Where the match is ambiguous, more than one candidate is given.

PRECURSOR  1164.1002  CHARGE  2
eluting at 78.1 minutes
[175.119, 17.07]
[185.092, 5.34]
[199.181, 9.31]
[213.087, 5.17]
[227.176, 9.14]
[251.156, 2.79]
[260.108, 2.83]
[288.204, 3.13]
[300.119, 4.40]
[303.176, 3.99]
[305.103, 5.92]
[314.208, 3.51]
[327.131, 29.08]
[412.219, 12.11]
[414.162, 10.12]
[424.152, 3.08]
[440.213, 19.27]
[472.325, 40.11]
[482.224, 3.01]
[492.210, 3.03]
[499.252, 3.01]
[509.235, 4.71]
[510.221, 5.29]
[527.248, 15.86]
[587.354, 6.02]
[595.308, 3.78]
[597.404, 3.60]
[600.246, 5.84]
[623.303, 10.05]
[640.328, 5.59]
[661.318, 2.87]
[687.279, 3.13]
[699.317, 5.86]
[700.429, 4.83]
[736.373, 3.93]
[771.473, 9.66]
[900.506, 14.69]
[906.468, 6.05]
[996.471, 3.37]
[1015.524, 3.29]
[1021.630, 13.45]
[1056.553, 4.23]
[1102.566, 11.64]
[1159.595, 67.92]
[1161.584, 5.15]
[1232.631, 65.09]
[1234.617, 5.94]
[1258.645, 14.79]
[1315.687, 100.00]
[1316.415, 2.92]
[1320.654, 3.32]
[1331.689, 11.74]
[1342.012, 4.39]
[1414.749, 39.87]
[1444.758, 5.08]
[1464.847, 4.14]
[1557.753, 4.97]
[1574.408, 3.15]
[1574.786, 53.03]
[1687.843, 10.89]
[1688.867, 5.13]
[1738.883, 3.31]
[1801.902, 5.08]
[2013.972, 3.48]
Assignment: LLSPDNLC[Carbamidomethyl]VGVGSDEAIDALLR
Estimated probability: 99%
Chemical formula: C99H167N27O35S | Theoretical neutral mass: 2326.1839 Da | Precursor error: +0.9 ppm | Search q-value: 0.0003 | Protein: histidinol-phosphate transaminase (SMACR_00990, A0A8S8ZLS9) | Position in protein: 97-118 | Measured neutral mass: 2326.186 Da
What each peak is:
y1 +R	175.119
y2 +L	288.204
y4 +AL	472.325
y5 +D	587.354
y6 +I	700.429
y7 +A	771.473
y8 +E	900.506
y9 +D	1015.524
y10 +S	1102.566
y11 +G	1159.595
y12 +V	1258.645
y13 +G	1315.687
y14 +V	1414.749
y15 +C[Carbamidomethyl]	1574.786
y16 +L	1687.843
y17 +N	1801.902
y19 +PD	2013.972
b2 +LL	227.176
b3 +S	314.208
b6 +PDN	640.328
y15-NH3	1557.753
b6-NH3	623.303
b7-NH3	736.373
a2	199.181
int SP	185.092
int PD	213.087
int C[Carbamidomethyl]V	260.108
int SPD	300.119
int PDN	327.131
int SPDN	414.162
int PDNL	440.213
int PDNLC[Carbamidomethyl]	600.246

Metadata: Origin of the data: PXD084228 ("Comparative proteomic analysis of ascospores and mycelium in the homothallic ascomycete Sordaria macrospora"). Species: Sordaria macrospora. Proteins were proteolysed with trypsin. Data were collected with HCD fragmentation on Q Exactive HF.